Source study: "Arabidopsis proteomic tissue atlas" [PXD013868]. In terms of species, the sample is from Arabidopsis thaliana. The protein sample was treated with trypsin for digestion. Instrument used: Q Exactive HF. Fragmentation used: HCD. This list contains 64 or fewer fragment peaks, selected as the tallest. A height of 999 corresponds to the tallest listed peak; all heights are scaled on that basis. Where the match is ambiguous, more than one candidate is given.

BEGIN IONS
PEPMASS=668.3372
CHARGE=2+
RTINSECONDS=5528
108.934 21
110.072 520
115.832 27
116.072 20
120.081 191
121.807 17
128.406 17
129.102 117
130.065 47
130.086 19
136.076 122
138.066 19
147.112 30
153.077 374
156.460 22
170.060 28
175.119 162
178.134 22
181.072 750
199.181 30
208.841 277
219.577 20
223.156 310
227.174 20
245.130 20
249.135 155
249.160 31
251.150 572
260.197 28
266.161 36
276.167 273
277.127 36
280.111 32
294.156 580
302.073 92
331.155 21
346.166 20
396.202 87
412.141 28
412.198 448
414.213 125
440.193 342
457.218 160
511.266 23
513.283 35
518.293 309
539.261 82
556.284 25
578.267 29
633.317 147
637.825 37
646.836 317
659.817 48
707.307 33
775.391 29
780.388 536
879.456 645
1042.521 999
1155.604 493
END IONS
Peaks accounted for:
| m/z | ion |
|---|---|
| 110.072 | imm(H) |
| 120.081 | imm(F) |
| 136.076 | imm(Y) |
| 153.077 | a1 |
| 175.119 | y1 |
| 181.072 | b1 |
| 266.161 | a2 |
| 276.167 | y2 |
| 294.156 | b2 |
| 457.218 | b3 |
| 518.293 | y4 |
| 556.284 | b4 |
| 633.317 | y5 |
| 780.388 | y6 |
| 879.456 | y7 |
| 1042.521 | y8 |
| 1155.604 | y9 |
Likeliest peptide: [+43.0058]-HLYVFDLETR
Conf.: 0.85
Alternatives: -
Elemental formula: C61H90N16O18
Error: -1.5 ppm
Backbone bonds with an ion: 8 of 9
Residues whose order the peaks leave open: L7-E8